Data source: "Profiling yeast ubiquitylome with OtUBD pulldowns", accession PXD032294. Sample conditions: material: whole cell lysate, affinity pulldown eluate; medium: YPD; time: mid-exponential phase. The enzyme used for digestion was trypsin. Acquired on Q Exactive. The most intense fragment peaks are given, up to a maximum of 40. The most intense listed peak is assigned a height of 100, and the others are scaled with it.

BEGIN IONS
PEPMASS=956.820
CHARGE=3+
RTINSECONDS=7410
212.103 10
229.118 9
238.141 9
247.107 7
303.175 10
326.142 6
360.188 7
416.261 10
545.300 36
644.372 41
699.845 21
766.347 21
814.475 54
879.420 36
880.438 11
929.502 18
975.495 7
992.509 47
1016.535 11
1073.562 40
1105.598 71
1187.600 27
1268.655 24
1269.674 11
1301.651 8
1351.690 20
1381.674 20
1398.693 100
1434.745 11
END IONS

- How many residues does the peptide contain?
  Length: 26 residues.

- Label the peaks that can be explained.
  y(2) (303.175), y(3) (416.261), y(4) (545.300), y(5) (644.372), y(7) (814.475), y(8) (929.502), y(9) (1016.535), y(10) (1073.562), y(11) (1187.600), y(12) (1301.651), y(13) (1398.693), y(13) 2+ (699.845), b(7) (766.347), b(8) (879.420), b(9) (992.509), b(10) (1105.598), b(11) (1268.655), y(13)-NH3 (1381.674), b(9)-NH3 (975.495), b(12)-H2O (1351.690), int(PN) (212.103), int(VE) (229.118)

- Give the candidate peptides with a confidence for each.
  NVNEATHILIYTTPNNGSDGIVEIQR
Match probability: 0.99
Competing matches: none in contention

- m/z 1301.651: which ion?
  m/z: 1301.651 | Ion: y(12) | Description: the last 12 residues (NNGSDGIVEIQR), charge 1+

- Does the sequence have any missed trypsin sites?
  None present.

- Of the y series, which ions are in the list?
  y2, y3, y4, y5, y7, y8, y9, y10, y11, y12 and y13.

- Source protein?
  Endoplasmic reticulum transmembrane helix translocase (SPF1, P39986), residues 92 to 117.